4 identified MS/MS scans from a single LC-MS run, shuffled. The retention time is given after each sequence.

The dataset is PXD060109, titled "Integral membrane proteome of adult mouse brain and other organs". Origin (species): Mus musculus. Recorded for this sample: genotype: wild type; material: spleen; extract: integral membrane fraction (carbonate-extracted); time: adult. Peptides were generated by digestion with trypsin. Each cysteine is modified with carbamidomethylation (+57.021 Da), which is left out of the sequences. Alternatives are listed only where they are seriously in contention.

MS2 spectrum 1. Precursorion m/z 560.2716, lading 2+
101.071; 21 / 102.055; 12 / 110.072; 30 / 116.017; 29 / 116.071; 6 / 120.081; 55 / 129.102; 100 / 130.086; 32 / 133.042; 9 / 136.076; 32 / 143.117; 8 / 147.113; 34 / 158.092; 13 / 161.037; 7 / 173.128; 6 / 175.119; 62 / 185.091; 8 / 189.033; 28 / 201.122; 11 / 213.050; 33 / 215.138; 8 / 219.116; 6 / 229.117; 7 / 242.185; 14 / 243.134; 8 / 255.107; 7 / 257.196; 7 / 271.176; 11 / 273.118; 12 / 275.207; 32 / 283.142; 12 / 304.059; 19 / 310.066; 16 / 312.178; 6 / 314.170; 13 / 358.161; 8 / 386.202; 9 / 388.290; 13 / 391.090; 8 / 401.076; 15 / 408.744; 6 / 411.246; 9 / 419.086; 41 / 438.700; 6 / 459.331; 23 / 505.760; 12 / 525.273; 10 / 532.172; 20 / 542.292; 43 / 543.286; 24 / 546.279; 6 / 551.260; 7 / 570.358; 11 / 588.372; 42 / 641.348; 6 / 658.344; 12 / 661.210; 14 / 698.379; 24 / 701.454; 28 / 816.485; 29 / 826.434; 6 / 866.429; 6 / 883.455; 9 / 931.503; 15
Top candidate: [Formyl]-CDDLEALKK
Estimated confidence: good
Competing matches: none close
Peak labels:
147.113,y1
275.207,y2
388.290,y3
459.331,y4
588.372,y5
701.454,y6
816.485,y7
408.744,y7^2
931.503,y8
189.033,b1
304.059,b2
419.086,b3
532.172,b4
661.210,b5
129.102,y1-H2O
130.086,y1-NH3
257.196,y2-H2O
570.358,y5-H2O
401.076,b3-H2O
161.037,a1
391.090,a3
551.260,precursor-H2O^2
314.170,internal LEA
358.161,internal DLE
102.055,E immonium
133.042,C(cam) immonium
RT: 65.4 min

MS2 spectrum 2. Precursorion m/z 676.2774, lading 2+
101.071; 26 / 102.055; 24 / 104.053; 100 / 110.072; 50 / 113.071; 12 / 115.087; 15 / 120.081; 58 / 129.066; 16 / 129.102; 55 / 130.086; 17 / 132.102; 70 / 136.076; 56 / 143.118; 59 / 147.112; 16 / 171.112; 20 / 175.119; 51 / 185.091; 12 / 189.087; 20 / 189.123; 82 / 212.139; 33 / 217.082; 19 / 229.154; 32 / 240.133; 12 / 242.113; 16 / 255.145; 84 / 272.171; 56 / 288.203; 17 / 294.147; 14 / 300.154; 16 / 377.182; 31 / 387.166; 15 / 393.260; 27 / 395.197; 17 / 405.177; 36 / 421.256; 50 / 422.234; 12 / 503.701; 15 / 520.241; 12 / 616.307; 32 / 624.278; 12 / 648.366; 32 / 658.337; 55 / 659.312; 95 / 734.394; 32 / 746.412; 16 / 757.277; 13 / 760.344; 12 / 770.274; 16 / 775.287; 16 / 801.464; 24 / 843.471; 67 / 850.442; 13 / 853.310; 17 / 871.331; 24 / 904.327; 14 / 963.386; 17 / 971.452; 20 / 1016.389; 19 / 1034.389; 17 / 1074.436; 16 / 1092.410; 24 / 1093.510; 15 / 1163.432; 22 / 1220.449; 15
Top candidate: AGMEEDHTYEGL
Estimated confidence: firm
Competing matches: none close
Peak labels:
132.102,y1
189.123,y2
129.066,b2
770.274,b7
871.331,b8
1034.389,b9
1163.432,b10
1220.449,b11
171.112,y2-H2O
300.154,y3-H2O
1074.436,y9-H2O
853.310,b8-H2O
101.071,a2
102.055,E immonium
104.053,M immonium
110.072,H immonium
136.076,Y immonium
RT: 70.9 min

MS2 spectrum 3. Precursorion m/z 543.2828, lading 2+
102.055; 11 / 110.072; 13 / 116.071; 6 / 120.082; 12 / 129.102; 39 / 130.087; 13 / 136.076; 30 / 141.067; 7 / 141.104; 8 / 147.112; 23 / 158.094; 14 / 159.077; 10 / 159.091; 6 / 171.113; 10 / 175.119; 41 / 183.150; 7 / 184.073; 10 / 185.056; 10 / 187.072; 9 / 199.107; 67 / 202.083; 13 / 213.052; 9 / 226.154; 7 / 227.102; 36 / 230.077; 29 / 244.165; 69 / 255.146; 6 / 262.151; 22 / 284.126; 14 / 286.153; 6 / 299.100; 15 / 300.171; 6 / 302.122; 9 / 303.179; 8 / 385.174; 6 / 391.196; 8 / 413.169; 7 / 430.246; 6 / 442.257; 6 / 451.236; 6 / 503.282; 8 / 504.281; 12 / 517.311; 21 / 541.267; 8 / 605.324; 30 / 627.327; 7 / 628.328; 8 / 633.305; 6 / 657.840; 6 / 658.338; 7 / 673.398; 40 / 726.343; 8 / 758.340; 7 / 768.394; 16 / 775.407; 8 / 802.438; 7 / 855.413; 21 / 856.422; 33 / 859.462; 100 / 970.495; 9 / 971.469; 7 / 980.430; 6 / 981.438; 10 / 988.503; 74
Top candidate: PEGEGVTLQR
Estimated confidence: firm
Competing matches: none close
Peak labels:
175.119,y1
303.179,y2
517.311,y4
673.398,y6
802.438,y7
859.462,y8
988.503,y9
227.102,b2
284.126,b3
413.169,b4
158.094,y1-NH3
286.153,y2-NH3
970.495,y9-H2O
971.469,y9-NH3
199.107,a2
385.174,a4
159.077,internal EG-CO
187.072,internal EG
102.055,E immonium
RT: 45.5 min

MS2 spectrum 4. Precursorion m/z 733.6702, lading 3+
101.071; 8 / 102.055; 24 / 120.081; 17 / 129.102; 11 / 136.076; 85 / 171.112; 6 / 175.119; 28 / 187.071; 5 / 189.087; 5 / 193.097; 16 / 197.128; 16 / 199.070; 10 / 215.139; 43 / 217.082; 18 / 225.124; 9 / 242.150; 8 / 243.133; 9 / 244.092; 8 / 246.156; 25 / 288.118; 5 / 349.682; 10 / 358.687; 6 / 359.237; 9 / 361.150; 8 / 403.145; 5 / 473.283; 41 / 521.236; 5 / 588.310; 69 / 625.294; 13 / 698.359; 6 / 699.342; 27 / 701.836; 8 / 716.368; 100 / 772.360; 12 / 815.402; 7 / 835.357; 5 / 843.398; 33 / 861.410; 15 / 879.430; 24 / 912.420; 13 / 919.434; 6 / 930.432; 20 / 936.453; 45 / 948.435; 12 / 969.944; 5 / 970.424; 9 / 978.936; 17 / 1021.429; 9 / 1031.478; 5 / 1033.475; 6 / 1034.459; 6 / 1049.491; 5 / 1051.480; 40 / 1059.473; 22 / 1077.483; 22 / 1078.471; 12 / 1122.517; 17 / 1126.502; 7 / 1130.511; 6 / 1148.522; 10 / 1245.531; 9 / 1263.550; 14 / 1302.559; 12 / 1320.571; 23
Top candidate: ELEDRFASEAN[Deamidated]GYQDNIAR
Estimated confidence: firm
Competing matches: none close
Peak labels:
175.119,y1
246.156,y2
359.237,y3
473.283,y4
588.310,y5
716.368,y6
358.687,y6^2
879.430,y7
936.453,y8
1051.480,y9
1122.517,y10
978.936,y17^2
243.133,b2
861.410,b7
948.435,b8
1077.483,b9
1148.522,b10
1263.550,b11
1320.571,b12
698.359,y6-H2O
699.342,y6-NH3
349.682,y6-H2O^2
919.434,y8-NH3
1033.475,y9-H2O
1034.459,y9-NH3
970.424,y17-NH3^2
225.124,b2-H2O
625.294,b5-H2O
772.360,b6-H2O
843.398,b7-H2O
930.432,b8-H2O
1059.473,b9-H2O
1130.511,b10-H2O
1245.531,b11-H2O
1302.559,b12-H2O
102.055,a1
215.139,a2
1049.491,a9
187.071,internal AN[Deamidated]
189.087,internal SE-CO
199.070,internal SE-H2O
217.082,internal SE
244.092,internal QD
288.118,internal ASE
403.145,internal SEAN[Deamidated]
101.071,Q immonium
120.081,F immonium
136.076,Y immonium
RT: 85.0 min